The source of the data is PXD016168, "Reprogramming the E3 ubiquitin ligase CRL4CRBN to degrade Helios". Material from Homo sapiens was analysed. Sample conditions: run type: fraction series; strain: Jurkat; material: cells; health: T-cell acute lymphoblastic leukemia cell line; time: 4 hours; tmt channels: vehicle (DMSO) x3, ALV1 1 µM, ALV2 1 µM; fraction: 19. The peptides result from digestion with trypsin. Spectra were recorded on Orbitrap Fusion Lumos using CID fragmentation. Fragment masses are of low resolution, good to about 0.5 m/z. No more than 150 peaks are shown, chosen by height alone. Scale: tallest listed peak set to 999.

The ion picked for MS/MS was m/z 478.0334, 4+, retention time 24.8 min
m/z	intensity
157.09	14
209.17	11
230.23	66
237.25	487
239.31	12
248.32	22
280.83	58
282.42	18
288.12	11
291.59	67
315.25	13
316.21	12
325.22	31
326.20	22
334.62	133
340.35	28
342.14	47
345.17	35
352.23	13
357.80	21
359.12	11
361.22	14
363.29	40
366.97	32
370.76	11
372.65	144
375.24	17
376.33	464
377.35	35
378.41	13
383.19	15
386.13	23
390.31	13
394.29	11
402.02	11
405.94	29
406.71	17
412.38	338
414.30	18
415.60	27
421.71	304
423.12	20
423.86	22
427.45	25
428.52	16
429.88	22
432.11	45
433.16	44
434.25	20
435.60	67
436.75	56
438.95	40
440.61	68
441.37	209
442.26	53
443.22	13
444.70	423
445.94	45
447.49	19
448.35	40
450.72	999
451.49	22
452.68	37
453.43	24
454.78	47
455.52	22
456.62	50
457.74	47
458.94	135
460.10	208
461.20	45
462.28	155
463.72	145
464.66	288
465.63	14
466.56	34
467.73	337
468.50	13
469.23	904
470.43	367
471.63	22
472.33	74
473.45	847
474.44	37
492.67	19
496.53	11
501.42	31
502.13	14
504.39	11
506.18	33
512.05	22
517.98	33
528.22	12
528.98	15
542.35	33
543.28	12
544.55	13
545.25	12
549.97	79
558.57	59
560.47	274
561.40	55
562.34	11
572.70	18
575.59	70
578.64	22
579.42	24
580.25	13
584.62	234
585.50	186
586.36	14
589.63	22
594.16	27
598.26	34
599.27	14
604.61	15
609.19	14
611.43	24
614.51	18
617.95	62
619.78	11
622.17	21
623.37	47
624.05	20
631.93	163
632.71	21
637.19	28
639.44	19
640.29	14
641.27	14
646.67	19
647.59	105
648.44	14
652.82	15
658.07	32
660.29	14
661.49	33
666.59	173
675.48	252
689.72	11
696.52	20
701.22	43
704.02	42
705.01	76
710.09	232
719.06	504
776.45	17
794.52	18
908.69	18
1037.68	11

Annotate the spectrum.
y1 at 376.33, y2 at 473.45, y2++ at 237.25, y3 at 560.47, y4 at 647.59, b6++ at 631.93, b6+++ at 421.71, b7++ at 675.48, b7+++ at 450.72, b8++ at 719.06, b7-H2O++ at 666.59, b8-H2O++ at 710.09, b2++ or b5+++ at 372.65, y1 13C at 377.35, y2 13C at 474.44, y3 13C at 561.40, y4 13C at 648.44

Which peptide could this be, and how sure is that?
(tmt)-RK(tmt)EENFSSPK(tmt) (very strong, 99%)

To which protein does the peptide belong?
Structural maintenance of chromosomes protein 6 (SMC6, Q96SB8), residues 4 to 13.

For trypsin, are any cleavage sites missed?
2 altogether: after R1 and K2.

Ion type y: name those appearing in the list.
y1, y2, y3 and y4.